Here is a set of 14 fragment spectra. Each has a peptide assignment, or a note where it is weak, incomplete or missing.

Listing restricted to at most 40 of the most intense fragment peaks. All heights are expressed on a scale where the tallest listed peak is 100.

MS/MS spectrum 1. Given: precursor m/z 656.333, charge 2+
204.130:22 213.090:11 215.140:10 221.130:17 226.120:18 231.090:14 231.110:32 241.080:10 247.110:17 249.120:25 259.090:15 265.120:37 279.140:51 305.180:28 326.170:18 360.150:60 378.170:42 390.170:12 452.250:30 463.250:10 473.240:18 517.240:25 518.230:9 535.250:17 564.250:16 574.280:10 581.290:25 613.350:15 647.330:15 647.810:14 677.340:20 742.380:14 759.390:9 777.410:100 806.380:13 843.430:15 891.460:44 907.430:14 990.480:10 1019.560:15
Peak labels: y3 +TGK = 305.180; y4 +F = 452.250; y5 +E = 581.290; y7 +PV = 777.410; y8 +N = 891.460; y9 +K = 1019.560; b4 = 535.250; y7-H2O = 759.390; b4-H2O = 517.240; b4-NH3 = 518.230; b10-H2O^2 = 574.280; a2 = 265.120; precursor-H2O^2 = 647.330; precursor-NH3^2 = 647.810; internal-PVE = 326.170; internal-PVEF = 473.240
Top hit: EYKNPVEFTGK, almost certain
Calculated mass: 1310.6507 Da
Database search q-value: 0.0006

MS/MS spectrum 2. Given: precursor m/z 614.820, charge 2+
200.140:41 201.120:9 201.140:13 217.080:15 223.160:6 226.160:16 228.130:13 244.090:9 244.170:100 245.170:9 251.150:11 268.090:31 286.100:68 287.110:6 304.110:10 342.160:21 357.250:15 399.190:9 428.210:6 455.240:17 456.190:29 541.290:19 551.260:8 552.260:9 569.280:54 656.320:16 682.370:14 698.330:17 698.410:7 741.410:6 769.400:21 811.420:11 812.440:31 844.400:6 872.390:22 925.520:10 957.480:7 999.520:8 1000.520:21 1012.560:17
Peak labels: y2 +PK = 244.170; y3 +I = 357.250; y6 +GFH = 698.410; y7 +N = 812.440; y8 +L = 925.520; y9 +S = 1012.560; b2 +DT = 217.080; b3 +S = 304.110; b8 = 872.390; b3-H2O = 286.100; b4-H2O = 399.190; a8 = 844.400; internal-HI = 251.150; internal-GFHI = 455.240
Top hit: DTSLNGFHIPK, almost certain
Calculated mass: 1227.6248 Da
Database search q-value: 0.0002

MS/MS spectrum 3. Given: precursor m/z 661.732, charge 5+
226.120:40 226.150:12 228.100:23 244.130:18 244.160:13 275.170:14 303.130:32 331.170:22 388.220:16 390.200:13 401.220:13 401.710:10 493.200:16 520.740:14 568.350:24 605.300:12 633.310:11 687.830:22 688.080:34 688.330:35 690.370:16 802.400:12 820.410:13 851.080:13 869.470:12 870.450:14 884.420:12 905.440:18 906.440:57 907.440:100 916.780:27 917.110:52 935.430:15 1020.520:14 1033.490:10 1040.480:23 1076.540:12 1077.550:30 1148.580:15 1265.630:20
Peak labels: y3 +PER = 401.220; y8 = 1040.480; y8^2 = 520.740; y9^3 +K = 390.200; y10 +P = 1265.630; y10^2 = 633.310; y14^2 = 907.440; y14^3 = 605.300; y16^2 +HD = 1033.490; y21^3 = 884.420; y22^3 +P = 916.780; b3 +GSV = 244.130; b18^2 = 1020.520; b3-H2O = 226.120; y22^3+i = 917.110
Top hit: GSVVTIPTYALHHDPQHWPKPEEFHPER, highly likely
Calculated mass: 3303.6214 Da
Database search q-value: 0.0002

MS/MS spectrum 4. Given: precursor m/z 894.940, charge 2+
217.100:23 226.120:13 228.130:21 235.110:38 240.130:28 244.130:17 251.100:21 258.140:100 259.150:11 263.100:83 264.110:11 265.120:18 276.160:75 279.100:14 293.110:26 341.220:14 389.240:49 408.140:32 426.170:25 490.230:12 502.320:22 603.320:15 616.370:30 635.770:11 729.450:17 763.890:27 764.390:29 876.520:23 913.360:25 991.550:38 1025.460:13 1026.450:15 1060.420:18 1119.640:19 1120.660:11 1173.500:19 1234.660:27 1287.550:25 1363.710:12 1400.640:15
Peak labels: y2 +EK = 276.160; y3 +I = 389.240; y4 +L = 502.320; y5 +N = 616.370; y6 +L = 729.450; y7 +F = 876.520; y8 +D = 991.550; y9 +K = 1119.640; y10 +D = 1234.660; y11 +E = 1363.710; y12^2 +Y = 763.890; b2 +FD = 263.100; b3 +Y = 426.170; b7 = 913.360; b8 +F = 1060.420; b9 +L = 1173.500; b10 +N = 1287.550; b11 +L = 1400.640; y2-H2O = 258.140; b10-NH3^2 = 635.770; a2 = 235.110; internal-DK = 244.130; internal-DY = 279.100; internal-LNL = 341.220; internal-DYE = 408.140; internal-DFLN = 490.230; y12^2+i = 764.390
Top hit: FDYEDKDFLNLIEK, almost certain
Calculated mass: 1787.8618 Da
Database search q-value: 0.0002

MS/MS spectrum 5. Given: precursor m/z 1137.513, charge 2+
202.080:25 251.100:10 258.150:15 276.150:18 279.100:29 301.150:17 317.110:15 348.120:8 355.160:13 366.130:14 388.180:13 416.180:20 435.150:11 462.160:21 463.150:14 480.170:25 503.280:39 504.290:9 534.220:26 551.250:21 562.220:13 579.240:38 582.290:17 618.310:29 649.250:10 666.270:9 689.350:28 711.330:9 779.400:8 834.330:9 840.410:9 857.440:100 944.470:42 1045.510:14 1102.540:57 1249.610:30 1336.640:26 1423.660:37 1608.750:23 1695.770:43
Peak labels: y2 +EK = 276.150; y4 +NI = 503.280; y5 +D = 618.310; y6 +A = 689.350; y8 +PA = 857.440; y9 +S = 944.470; y10 +T = 1045.510; y11 +G = 1102.540; y12 +F = 1249.610; y13 +S = 1336.640; y14 +S = 1423.660; y16 +GQ = 1608.750; y17 +S = 1695.770; b2 +YD = 279.100; b3 +S = 366.130; b4 +N = 480.170; b5 +V = 579.240; b6 +S = 666.270; y2-H2O = 258.150; y8-NH3 = 840.410; b3-H2O = 348.120; b4-H2O = 462.160; b4-NH3 = 463.150; b5-NH3 = 562.220; b6-NH3 = 649.250; b8-NH3 = 834.330; a2 = 251.100; a5 = 551.250; internal-SNV = 301.150; internal-DSN = 317.110; internal-PAAD = 355.160; internal-SNVS = 388.180; internal-DSNV = 416.180; internal-PAADNI = 582.290
Top hit: YDSNVSGQSSFGTSPAADNIEK, almost certain
Calculated mass: 2273.0084 Da
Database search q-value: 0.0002

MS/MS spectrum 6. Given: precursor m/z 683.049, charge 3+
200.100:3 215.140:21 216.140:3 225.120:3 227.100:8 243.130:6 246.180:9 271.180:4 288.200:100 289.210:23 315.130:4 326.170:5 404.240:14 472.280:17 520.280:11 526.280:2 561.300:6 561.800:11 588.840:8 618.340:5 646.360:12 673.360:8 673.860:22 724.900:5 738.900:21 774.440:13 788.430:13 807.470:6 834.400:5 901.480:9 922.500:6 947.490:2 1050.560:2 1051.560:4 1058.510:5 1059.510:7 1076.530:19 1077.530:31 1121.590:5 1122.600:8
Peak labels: y2 +VK = 246.180; y4 +PE = 472.280; b10^2 = 588.840; b11^2 +D = 646.360; b13^2 +GQ = 738.900; b14^2 +V = 788.430; b16^2 +PE = 901.480
Top hit: RPLRPQVITDDGQVPEVK, highly likely
Calculated mass: 2046.1222 Da
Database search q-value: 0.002

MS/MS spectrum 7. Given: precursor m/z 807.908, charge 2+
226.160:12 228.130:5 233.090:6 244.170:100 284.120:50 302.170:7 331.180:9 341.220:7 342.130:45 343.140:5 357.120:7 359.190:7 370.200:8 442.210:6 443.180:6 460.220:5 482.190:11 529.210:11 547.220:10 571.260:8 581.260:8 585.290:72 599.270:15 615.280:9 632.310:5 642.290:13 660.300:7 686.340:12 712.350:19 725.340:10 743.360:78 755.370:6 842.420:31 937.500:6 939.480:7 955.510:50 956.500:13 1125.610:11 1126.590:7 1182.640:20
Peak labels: y2 +PK = 244.170; y3 +D = 359.190; y5 +PE = 585.290; y6 +T = 686.340; y7 +G = 743.360; y8 +V = 842.420; y9 +L = 955.510; y11 +GI = 1125.610; y12 +G = 1182.640; b6 = 547.220; b7 +I = 660.300; y7-H2O = 725.340; y9-H2O = 937.500; b3-H2O = 284.120; b6-H2O = 529.210; b7-H2O = 642.290; b8-H2O = 755.370; a7 = 632.310; internal-GGIL = 341.220; internal-PED = 342.130; internal-TPED = 443.180
Top hit: ATEMGGILVGTPEDPK, almost certain
Calculated mass: 1613.7971 Da
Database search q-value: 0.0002

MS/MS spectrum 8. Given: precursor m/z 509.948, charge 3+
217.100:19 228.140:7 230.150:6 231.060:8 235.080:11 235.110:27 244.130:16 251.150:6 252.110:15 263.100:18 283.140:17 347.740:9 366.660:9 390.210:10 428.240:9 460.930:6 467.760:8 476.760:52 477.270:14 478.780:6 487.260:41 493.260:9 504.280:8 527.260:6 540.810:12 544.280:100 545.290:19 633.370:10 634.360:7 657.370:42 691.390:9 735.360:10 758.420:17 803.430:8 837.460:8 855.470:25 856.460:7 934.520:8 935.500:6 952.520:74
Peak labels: y3 +NTR = 390.210; y4 +P = 487.260; y4^2 = 244.130; y5 +G = 544.280; y6 +L = 657.370; y7 +T = 758.420; y8 +P = 855.470; y8^2 = 428.240; y9 +P = 952.520; y9^2 = 476.760; y10^2 +K = 540.810; y12^2 +GK = 633.370; b2 +FD = 263.100; y5-NH3 = 527.260; y8-H2O = 837.460; y9-H2O = 934.520; y9-NH3 = 935.500; y9-H2O^2 = 467.760; a2 = 235.110; precursor-NH3^3 = 504.280
Top hit: FDGKKPPTLGPNTR, almost certain
Calculated mass: 1526.8205 Da
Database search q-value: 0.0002

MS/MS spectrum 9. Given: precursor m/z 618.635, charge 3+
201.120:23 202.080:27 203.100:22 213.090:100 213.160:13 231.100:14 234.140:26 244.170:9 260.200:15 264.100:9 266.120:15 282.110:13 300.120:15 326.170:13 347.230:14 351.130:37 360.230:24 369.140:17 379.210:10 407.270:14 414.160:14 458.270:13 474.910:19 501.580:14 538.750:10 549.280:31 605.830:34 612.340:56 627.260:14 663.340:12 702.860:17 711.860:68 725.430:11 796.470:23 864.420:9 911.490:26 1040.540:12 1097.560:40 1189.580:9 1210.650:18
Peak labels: y3 +LSK = 347.230; y5 +HQ = 612.340; y6 +I = 725.430; y7 +A = 796.470; y8 +D = 911.490; y9 +E = 1040.540; y10 +G = 1097.560; y10^2 = 549.280; y11 +L = 1210.650; y11^2 = 605.830; y12^2 +D = 663.340; y13^2 +P = 711.860; b2 +ET = 231.100; y4-NH3 = 458.270; y13-H2O^2 = 702.860; b2-H2O = 213.090; b3-H2O = 300.120; b4-H2O = 414.160; a2 = 203.100; internal-PDL = 326.170; internal-IHQ = 379.210; internal-PDLGED = 627.260
Top hit: ETSNPDLGEDAIHQLSK, almost certain
Calculated mass: 1852.8803 Da
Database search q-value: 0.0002

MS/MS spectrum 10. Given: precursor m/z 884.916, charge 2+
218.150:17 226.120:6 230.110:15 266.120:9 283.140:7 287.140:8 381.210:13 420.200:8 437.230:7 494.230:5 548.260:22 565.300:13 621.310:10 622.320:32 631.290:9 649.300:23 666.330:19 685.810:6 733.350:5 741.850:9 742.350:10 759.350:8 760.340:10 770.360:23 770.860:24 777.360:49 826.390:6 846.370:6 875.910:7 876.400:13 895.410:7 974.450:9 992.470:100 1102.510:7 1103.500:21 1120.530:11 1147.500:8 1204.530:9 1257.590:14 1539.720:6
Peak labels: y2 +AK = 218.150; y3 +Y = 381.210; y5 +PS = 565.300; y6 +G = 622.320; y9 +GSE = 895.410; y10 +P = 992.470; y11 +Q = 1120.530; y12 +H = 1257.590; y14^2 +PQ = 741.850; y15 +G = 1539.720; y15^2 = 770.360; b2 +TQ = 230.110; b3 +G = 287.140; b6 +PQH = 649.300; b7 +Q = 777.360; b11 = 1147.500; b12 +G = 1204.530; y7-H2O = 733.350; y10-H2O = 974.450; y11-H2O = 1102.510; y11-NH3 = 1103.500; b5-H2O = 494.230; b6-H2O = 631.290; b7-H2O = 759.350; b7-NH3 = 760.340; b14-H2O^2 = 685.810; a6 = 621.310; precursor-H2O^2 = 875.910; precursor-NH3^2 = 876.400; internal-PQ = 226.120; internal-QGP = 283.140; internal-GPQH = 420.200; y14^2+i = 742.350; y15^2+i = 770.860
Top hit: TQGPQHQPGSEGPSYAK, almost certain
Calculated mass: 1767.8176 Da
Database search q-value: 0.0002

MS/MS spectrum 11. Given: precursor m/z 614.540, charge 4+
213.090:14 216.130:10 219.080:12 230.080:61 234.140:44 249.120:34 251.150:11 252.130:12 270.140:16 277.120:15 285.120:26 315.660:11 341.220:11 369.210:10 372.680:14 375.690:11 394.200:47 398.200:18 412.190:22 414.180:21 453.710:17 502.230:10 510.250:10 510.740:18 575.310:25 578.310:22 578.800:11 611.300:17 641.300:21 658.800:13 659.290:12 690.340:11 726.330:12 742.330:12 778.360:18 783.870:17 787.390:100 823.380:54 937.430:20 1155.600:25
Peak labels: y5 = 575.310; y6 +D = 690.340; y7 +P = 787.390; y7^2 = 394.200; y11 = 1155.600; y11^2 = 578.310; b3 +GGD = 230.080; internal-PTAV = 369.210
Top hit: GGDMSEEKPGNPTPTAVPDGENKK, about even

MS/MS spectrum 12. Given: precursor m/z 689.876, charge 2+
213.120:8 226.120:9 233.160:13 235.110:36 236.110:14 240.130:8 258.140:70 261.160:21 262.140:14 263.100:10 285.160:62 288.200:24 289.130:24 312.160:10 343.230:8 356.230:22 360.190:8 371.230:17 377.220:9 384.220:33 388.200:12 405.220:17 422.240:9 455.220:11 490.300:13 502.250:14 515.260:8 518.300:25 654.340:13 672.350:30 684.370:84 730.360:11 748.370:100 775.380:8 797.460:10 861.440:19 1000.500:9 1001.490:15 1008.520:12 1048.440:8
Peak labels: y7 = 748.370; y8 +I = 861.440; y9 +F = 1008.520; b3 +TGV = 258.140; b4 +I = 371.230; b5 +F = 518.300; y7-CH4SO = 684.370; y7-H2O = 730.360; b3-H2O = 240.130; a5 = 490.300
Top hit: TGVIFIPGTAQM[Oxidation]K, highly likely
Calculated mass: 1377.7326 Da
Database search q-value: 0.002

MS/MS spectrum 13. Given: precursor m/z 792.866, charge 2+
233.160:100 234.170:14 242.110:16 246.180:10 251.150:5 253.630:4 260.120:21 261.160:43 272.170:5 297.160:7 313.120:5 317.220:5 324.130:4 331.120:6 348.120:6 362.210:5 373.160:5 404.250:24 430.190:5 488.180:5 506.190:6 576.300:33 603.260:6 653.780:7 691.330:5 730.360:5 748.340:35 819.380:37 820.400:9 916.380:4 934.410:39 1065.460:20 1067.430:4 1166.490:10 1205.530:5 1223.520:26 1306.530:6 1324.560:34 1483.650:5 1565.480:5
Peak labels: y2 +VK = 246.180; y3 +A = 317.220; y4 +S = 404.250; y6 +GD = 576.300; y7 +D = 691.330; y8 +G = 748.340; y9 +A = 819.380; y10 +D = 934.410; y11 +M = 1065.460; y12 +T = 1166.490; y13 +G = 1223.520; y14 +T = 1324.560; b2 +FI = 261.160; b3 +T = 362.210; y13-H2O = 1205.530; y13-H2O^2 = 603.260; y14-H2O^2 = 653.780; internal-TMD = 348.120
Top hit: FITGTMDAGDGDSAVK, almost certain
Calculated mass: 1583.7137 Da
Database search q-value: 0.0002

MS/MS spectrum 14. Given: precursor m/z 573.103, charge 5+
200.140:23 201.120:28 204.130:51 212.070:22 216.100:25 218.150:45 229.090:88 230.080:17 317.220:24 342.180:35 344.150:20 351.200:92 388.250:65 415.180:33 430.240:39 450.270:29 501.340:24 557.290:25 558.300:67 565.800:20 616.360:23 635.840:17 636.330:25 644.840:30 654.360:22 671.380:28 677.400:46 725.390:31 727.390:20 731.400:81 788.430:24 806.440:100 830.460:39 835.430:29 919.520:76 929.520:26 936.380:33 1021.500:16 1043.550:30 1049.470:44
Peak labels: y2 +AK = 218.150; y3 +V = 317.220; y4 +A = 388.250; y5 +I = 501.340; y6 +D = 616.360; y7 +D = 731.400; y8 +V = 830.460; y9 +V = 929.520; b13^2 = 727.390; y2-H2O = 200.140; y2-NH3 = 201.120; b12-H2O^2 = 644.840; internal-DDIA = 415.180
Top hit: GKPIHHFISTSTFSQYTVVDDIAVAK, highly likely
Calculated mass: 2860.4759 Da
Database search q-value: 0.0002

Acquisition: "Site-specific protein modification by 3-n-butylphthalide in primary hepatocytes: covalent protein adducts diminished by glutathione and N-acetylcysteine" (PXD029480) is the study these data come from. The biological source of the sample is Rattus norvegicus. The digestion used trypsin. The spectra were recorded on Q Exactive HF-X.